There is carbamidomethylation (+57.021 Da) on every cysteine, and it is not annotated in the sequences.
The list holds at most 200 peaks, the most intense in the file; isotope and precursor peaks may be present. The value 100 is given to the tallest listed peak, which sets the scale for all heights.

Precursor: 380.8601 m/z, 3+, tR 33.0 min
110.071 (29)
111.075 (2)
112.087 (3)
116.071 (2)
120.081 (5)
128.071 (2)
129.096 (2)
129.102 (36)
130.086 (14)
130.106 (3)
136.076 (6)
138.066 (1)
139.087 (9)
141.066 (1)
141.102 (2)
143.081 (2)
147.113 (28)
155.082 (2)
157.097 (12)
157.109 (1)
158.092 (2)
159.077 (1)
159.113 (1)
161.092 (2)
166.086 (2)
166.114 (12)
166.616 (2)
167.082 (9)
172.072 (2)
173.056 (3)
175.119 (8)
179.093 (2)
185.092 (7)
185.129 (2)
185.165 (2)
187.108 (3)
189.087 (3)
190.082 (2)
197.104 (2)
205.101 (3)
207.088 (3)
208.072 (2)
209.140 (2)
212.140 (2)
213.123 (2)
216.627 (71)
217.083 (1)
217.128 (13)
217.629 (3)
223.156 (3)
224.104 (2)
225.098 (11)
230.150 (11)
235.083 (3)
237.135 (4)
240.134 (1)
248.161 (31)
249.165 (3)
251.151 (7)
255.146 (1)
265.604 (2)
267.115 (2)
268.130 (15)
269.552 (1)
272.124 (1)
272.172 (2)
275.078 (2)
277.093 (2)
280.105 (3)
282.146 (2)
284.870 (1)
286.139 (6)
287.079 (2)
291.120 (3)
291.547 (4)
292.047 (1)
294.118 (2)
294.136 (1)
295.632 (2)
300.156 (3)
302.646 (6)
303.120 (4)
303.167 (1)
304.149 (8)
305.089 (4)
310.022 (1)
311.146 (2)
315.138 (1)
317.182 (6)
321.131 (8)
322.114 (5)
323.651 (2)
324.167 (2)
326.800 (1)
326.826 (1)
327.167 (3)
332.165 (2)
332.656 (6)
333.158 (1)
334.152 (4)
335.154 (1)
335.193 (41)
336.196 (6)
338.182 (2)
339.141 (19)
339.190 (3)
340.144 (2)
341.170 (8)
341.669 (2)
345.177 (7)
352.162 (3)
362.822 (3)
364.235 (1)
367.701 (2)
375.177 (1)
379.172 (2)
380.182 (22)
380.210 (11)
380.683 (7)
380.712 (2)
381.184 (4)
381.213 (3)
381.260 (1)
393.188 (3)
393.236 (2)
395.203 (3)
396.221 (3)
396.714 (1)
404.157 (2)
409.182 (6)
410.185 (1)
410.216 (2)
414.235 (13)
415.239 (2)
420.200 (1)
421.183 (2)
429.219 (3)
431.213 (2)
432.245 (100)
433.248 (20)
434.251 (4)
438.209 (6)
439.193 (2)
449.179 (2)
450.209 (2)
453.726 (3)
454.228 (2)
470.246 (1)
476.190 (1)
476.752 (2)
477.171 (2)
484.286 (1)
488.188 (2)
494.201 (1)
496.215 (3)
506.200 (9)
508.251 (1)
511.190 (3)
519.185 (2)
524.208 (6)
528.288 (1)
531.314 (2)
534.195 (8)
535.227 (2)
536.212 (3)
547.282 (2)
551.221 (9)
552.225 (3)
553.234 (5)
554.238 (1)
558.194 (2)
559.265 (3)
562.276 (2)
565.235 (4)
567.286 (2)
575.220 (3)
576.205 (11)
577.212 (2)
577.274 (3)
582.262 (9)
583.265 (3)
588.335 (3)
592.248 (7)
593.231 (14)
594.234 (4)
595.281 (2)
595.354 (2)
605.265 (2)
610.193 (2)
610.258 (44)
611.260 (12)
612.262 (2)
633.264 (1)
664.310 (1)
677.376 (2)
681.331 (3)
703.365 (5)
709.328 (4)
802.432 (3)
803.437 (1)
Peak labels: Imm-H at 110.071, Imm-H iso1 at 111.075, y_2-NH3^2 at 116.071, y_1-H2O at 129.102, y_1-NH3 at 130.086, y_1-H2O iso1 at 130.106, y_1 at 147.113, GV internal at 157.097, ST-CO internal at 161.092, PS-H2O internal at 167.082, DG internal at 173.056, PS internal at 185.092, ST internal at 189.087, SH-CO internal at 197.104, SH-H2O internal at 207.088, HV-CO internal at 209.140, y_4^2 at 216.627, y_4^2 iso1 at 217.128, y_4^2 iso2 at 217.629, SH internal at 225.098, y_2-H2O at 230.150, HV internal at 237.135, y_2 at 248.161, y_2 iso1 at 249.165, PST-H2O internal at 268.130, VDG internal at 272.124, PST internal at 286.139, a_3 at 311.146, y_3-H2O at 317.182, b_3-H2O at 321.131, b_3-NH3 at 322.114, SHV internal at 324.167, y_3 at 335.193, y_3 iso1 at 336.196, b_3 at 339.141, b_3 iso1 at 340.144, HVD internal at 352.162, HVDG internal at 409.182, HVDG internal iso1 at 410.185, a_4 at 410.216, y_4-H2O at 414.235, y_4-H2O iso1 at 415.239, b_4-H2O at 420.200, b_4-NH3 at 421.183, y_4 at 432.245, y_4 iso1 at 433.248, y_4 iso2 at 434.251, b_4 at 438.209, SHVD internal at 439.193, y_9^2 at 470.246, y_5 at 531.314, b_5-H2O at 535.227, b_5-NH3 at 536.212, b_5 at 553.234, b_5 iso1 at 554.238, a_6 at 582.262, a_6 iso1 at 583.265, y_6 at 588.335, b_6-H2O at 592.248, b_6-NH3 at 593.231, b_6-NH3 iso1 at 594.234, b_6 at 610.258, b_6 iso1 at 611.260, b_6 iso2 at 612.262, a_7 at 681.331, y_7 at 703.365, b_7 at 709.328, y_8 at 802.432, y_8 iso1 at 803.437
Interpretation: NSHVDGVPSTK 0.99
Monoisotopic mass: 1139.5571 Da
Mass error: +1.2 ppm
Intensity explained: 64%
Backbone bonds with an ion: 9 of 10
Measured neutral mass: 1139.558 Da
Order not fixed by the main ion series: N1-S2

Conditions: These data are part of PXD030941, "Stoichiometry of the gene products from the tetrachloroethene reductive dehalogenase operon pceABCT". Species: Dehalobacter restrictus. Enzymatic digestion was performed using trypsin. Peptides were fragmented with HCD and the spectra were recorded on Orbitrap Exploris 480.